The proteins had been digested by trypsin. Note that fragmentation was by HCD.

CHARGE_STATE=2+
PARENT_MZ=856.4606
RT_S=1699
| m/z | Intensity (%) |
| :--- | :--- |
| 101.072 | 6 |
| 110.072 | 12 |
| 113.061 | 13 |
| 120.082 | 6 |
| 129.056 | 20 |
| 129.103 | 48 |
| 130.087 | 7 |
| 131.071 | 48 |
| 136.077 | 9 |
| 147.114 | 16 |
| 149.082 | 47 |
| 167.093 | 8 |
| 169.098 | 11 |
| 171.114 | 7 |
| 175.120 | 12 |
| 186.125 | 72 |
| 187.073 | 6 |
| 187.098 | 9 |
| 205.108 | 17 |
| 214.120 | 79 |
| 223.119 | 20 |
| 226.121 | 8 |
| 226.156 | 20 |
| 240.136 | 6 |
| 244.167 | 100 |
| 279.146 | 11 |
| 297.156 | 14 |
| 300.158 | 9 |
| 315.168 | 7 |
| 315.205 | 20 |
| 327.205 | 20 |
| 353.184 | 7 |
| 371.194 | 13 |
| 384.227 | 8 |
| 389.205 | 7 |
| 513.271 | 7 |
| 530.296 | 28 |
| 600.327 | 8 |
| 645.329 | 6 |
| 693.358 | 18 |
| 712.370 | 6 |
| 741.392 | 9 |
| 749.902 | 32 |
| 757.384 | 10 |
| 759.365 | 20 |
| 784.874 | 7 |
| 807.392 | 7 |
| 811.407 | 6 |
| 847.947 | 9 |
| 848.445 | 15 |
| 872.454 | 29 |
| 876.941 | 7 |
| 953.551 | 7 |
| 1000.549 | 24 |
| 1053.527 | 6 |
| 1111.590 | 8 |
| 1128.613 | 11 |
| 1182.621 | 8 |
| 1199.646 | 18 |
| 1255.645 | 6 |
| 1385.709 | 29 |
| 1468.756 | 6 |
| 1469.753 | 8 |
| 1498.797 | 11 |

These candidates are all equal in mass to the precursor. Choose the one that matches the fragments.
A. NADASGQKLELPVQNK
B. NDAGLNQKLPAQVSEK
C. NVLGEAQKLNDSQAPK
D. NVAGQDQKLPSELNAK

Result: C, NVLGEAQKLNDSQAPK.

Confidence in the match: high, 99%
Labelled peaks: y1 = 147.11; y2 = 244.17; y3 = 315.21; y5 = 530.30; y6 = 645.33; y7 = 759.37; y8 = 872.45; y9 = 1000.55; y10 = 1128.61; y11 = 1199.65; y11++ = 600.33; y13 = 1385.71; y13++ = 693.36; y14 = 1498.80; y14++ = 749.90; b2 = 214.12; b3 = 327.21; b4 = 384.23; b5 = 513.27; b7 = 712.37; b9 = 953.55; b11 = 1182.62; b14 = 1468.76; y1-H2O = 129.10; y1-NH3 = 130.09; y2-H2O = 226.16; y10-NH3 = 1111.59; y14-NH3++ = 741.39; a2 = 186.13; precursor-NH3++ = 847.95; internal-AP = 169.10; internal-LG = 171.11; internal-GE = 187.07; internal-QAP = 297.16; internal-LGE = 300.16; internal-LGEA = 371.19; imm. Q = 101.07; precursor-NH3++ isotope = 848.45; b14 isotope = 1469.75